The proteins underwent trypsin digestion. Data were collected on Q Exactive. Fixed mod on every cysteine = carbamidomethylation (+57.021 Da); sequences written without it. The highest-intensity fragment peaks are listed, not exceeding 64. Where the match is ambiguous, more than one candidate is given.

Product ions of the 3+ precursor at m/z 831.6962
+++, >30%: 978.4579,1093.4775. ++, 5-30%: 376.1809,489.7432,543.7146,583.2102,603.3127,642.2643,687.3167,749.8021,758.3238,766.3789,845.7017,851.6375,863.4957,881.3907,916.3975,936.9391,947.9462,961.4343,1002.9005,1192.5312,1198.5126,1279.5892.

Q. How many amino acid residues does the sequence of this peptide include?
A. The peptide has 23 residues.

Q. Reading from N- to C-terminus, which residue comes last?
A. That is lysine (K).

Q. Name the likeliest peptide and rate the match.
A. PSDNGEGGDKEQSVDPDYNLNDK
Conf.: 99%

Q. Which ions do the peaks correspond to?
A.
- 376.1809: y3 +NDK
- 603.3127: y5 +NL
- 766.3789: y6 +Y
- 881.3907: y7 +D
- 978.4579: y8 +P
- 1093.4775: y9 +D
- 1192.5312: y10 +V
- 1279.5892: y11 +S
- 1198.5126: y22++
- 543.7146: b11++
- 758.3238: b15++
- 1002.9005: b19++
- 961.4343: y8-NH3
- 583.2102: b6-NH3
- 642.2643: b13-H2O++
- 749.8021: b15-NH3++

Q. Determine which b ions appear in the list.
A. b11, b15 and b19.

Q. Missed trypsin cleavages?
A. 1, on the C-terminal side of K10.

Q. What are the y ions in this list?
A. y3, y5, y6, y7, y8, y9, y10, y11 and y22.